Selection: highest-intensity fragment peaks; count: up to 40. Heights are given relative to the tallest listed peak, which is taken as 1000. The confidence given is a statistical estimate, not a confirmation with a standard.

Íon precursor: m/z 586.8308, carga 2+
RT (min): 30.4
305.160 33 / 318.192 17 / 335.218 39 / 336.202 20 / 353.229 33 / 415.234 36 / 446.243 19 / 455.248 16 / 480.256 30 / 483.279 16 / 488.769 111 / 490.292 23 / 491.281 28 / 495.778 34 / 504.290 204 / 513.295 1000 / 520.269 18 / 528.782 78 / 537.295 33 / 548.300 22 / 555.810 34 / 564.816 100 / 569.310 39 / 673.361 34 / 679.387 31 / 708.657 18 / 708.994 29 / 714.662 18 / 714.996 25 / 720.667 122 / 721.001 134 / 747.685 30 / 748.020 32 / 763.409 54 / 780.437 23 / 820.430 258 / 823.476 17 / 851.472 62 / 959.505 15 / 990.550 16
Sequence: VPRGPTATARF
Posterior probability: 99%
Calculated mass: 1171.6462 Da
Precursor error: +0.7 ppm
Bond coverage: 8 of 10
Protein match: Heat shock protein beta-8 (HSPB8, Q9UJY1)
Protein positions: 69-79
Organism: Homo sapiens
Measured neutral mass: 1171.647 Da
Order taken from the database: P5-A7
Fragment matches:
| m/z | ion |
|---|---|
| 305.16 | y2-NH3 |
| 335.22 | b3-H2O |
| 336.20 | b3-NH3 |
| 353.23 | b3 |
| 480.26 | y9-NH3^2+ |
| 488.77 | y9^2+ |
| 495.78 | b10-NH3^2+ |
| 504.29 | b10^2+ |
| 528.78 | y10-NH3^2+ |
| 537.30 | y10^2+ |
| 679.39 | b7 |
| 763.41 | y7 |
| 780.44 | b8 |
| 820.43 | y8 |
| 823.48 | a9 |
| 851.47 | b9 |
| 959.51 | y9-NH3 |
| 990.55 | b10-NH3 |

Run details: Organism: Homo sapiens. Sample details: extract: HLA ligand immunoaffinity purification; method: Orbitrap Fusion Lumos DDA. Proteolytic digestion was not part of the sample preparation. MS2 fragmentation method: CID.